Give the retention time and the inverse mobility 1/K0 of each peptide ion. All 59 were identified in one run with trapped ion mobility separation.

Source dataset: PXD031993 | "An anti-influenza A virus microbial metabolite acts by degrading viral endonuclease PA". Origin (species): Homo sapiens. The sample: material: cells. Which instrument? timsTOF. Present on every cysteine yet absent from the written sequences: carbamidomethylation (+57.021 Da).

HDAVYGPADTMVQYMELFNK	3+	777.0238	82.4	0.931
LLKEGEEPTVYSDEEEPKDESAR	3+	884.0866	24.7	0.972
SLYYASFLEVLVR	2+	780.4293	89.6	1.046
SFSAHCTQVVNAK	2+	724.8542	14.3	1.034
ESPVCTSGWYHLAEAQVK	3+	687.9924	53.8	0.896
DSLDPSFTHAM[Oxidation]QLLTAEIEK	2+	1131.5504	76.4	1.269
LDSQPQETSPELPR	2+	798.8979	28.9	1.045
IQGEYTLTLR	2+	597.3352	42.8	0.927
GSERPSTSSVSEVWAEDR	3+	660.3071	33.2	0.865
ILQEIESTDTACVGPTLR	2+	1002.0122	51.2	1.186
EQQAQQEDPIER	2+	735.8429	13.5	0.967
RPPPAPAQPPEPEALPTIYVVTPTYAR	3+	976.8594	67.4	1.039
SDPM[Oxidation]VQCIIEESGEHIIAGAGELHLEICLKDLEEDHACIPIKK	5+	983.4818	82.0	1.132
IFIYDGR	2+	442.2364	38.6	0.822
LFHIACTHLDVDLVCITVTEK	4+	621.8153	71.6	0.854
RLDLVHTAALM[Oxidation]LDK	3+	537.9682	47.1	0.845
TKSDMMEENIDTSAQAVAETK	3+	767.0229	37.8	0.932
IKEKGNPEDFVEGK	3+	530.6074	13.0	0.790
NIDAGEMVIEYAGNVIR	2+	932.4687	81.2	1.141
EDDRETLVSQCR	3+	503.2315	13.7	0.790
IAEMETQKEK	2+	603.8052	7.8	0.948
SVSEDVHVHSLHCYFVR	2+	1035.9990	33.3	1.276
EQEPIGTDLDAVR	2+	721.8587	39.5	1.002
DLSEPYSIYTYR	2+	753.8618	55.3	1.032
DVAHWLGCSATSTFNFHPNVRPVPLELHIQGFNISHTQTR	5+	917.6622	77.1	1.157
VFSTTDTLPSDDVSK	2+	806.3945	37.3	1.058
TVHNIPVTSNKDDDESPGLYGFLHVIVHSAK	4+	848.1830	65.4	1.067
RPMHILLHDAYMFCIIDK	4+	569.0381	60.5	0.834
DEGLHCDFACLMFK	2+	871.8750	68.1	1.117
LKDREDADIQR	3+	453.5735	7.4	0.805
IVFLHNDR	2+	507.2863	24.7	0.857
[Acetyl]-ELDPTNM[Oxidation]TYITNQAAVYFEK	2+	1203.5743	54.1	1.297
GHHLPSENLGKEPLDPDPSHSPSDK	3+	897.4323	22.2	1.006
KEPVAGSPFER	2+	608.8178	19.4	0.892
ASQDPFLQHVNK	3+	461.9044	24.8	0.766
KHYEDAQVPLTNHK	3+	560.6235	9.9	0.851
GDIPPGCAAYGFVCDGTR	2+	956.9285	50.9	1.137
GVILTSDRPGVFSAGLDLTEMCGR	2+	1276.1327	72.8	1.331
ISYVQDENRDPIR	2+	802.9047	24.3	1.055
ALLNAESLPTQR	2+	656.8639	41.4	0.967
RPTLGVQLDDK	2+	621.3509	26.4	0.947
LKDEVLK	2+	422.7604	10.8	0.796
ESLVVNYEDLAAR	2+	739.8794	55.1	1.044
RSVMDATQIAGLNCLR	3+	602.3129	52.8	0.892
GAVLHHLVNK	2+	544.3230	9.5	0.897
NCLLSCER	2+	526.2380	19.6	0.857
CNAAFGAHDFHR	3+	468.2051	15.4	0.787
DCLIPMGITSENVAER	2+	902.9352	63.2	1.114
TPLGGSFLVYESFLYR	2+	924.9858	85.9	1.146
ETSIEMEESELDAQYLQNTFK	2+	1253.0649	74.8	1.300
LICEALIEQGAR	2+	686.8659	45.8	0.971
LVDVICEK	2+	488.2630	30.6	0.835
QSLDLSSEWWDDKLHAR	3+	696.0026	56.3	0.940
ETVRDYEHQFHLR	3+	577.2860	32.2	0.857
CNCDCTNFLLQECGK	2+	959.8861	43.8	1.139
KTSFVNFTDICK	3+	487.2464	44.5	0.787
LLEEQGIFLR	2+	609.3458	58.0	0.937
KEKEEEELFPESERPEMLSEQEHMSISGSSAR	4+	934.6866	43.5	1.093
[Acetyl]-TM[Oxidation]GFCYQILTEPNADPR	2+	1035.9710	47.5	1.192